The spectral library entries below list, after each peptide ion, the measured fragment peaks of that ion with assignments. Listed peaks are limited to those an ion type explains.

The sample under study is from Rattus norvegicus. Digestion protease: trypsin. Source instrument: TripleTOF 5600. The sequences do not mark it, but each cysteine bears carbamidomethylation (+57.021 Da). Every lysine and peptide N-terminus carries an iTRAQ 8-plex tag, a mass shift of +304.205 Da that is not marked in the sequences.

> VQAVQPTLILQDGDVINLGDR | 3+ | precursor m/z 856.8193
{175.121, 536} y(1), {288.082, 188} internal-DGD, {341.218, 119} internal-INL
{347.167, 142} y(3), {404.277, 744} b(1), {443.221, 141} y(4)-17
{460.248, 248} y(4), {532.335, 999} b(2), {557.258, 253} y(5)-17
{574.288, 258} y(5), {575.374, 212} a(3), {592.291, 119} y(11)-18(2+)
{603.367, 887} b(3), {687.372, 326} y(6), {702.434, 300} b(4)
{786.430, 256} y(7), {830.500, 789} b(5), {1010.589, 280} b(7)-18
{1073.532, 140} y(10), {1201.573, 218} y(11), {1314.657, 291} y(12)
Probability: 99%

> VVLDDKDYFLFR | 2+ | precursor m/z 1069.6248
{175.117, 117} y(1), {305.156, 107} y(2)-17, {305.212, 288} whole tag
{322.182, 79} y(2), {376.280, 171} a(1), {404.275, 999} b(1)
{435.273, 128} y(3), {503.340, 182} b(2), {582.337, 97} y(4)
{616.427, 96} b(3), {731.454, 107} b(4), {745.402, 356} y(5)
{846.494, 125} b(5), {1292.746, 170} y(7), {1407.729, 96} y(8)
Probability: 99%